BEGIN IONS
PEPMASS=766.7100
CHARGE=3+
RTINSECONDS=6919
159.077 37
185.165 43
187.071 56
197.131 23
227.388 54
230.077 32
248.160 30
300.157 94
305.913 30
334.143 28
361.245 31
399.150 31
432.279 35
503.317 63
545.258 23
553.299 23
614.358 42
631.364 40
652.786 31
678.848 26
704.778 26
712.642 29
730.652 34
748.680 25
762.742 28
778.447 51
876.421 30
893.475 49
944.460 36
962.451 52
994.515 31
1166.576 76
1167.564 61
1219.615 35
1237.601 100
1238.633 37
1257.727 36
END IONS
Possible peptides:
* GEIVADETFVAGDTDFQAALTK: 99%
Explained intensity: 52% | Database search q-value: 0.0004 | Measured neutral mass: 2297.108 Da | Stretches of unproven order: G1-E2, V4-F9, G12-D13, F16-Q17, T21-K22
Annotated peaks:
- a2, 159.077
- b2, 187.071
- y2, 248.160
- b3, 300.157
- y3, 361.245
- y4, 432.279
- y5, 503.317
- y6-NH3, 614.358
- y7, 778.447
- y8, 893.475
- b9, 962.451
- y9, 994.515
- y11, 1166.576
- y12-H2O, 1219.615
- y12, 1237.601

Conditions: Sample species: Streptococcus pneumoniae D39. Sample conditions: strain: D39; material: cell lysate; medium: C+Y medium; time: exponential phase (OD600 0.2); extract: GFP-Trap pull-down. The digestion used trypsin. Measured on Orbitrap Exploris 480.